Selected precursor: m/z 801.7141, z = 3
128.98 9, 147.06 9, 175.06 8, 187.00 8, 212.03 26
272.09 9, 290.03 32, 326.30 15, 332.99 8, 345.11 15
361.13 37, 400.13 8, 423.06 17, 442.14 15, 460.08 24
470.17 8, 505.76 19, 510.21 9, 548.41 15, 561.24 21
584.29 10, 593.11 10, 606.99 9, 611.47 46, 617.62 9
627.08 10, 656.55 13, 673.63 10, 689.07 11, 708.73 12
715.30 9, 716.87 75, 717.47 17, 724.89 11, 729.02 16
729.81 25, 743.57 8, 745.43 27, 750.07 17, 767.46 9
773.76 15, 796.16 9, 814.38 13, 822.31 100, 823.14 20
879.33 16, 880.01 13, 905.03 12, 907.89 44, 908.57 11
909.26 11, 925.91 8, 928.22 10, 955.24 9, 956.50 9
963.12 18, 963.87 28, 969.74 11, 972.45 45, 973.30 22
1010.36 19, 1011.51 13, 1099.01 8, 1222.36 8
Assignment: SSDAVEGNPNPNPNPSHKSELGR
Reliability: almost certain
Precursor mass error: -0.3 ppm; Matched intensity: 51%; Protein match: Integrator complex subunit 14 (IntS14, Q9VPY0); Protein's organism: Drosophila melanogaster; Measured neutral mass: 2402.120 Da
Ion assignments:
ion	m/z
a(2)	147.06
y(1)	175.06
b(3)	290.03
a(4)	332.99
y(3)	345.11
b(4)	361.13
b(5)-H2O	442.14
b(5)	460.08
y(9)++	505.76
y(5)	561.24
y(11)++	611.47
y(13)++	716.87
b(21)+++	724.89
y(14)++	773.76
y(15)++	822.31
y(16)++	879.33
y(17)++	907.89
b(19)-H2O++	956.50
y(18)++	972.45
y(9)	1010.36
y(9) isotope	1011.51

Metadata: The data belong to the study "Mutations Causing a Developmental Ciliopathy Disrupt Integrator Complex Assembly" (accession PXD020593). Species in the dataset: Drosophila melanogaster and Homo sapiens. Protease used: trypsin. The mass spectrometer was Orbitrap Fusion. Fragment m/z values are accurate only to about 0.5.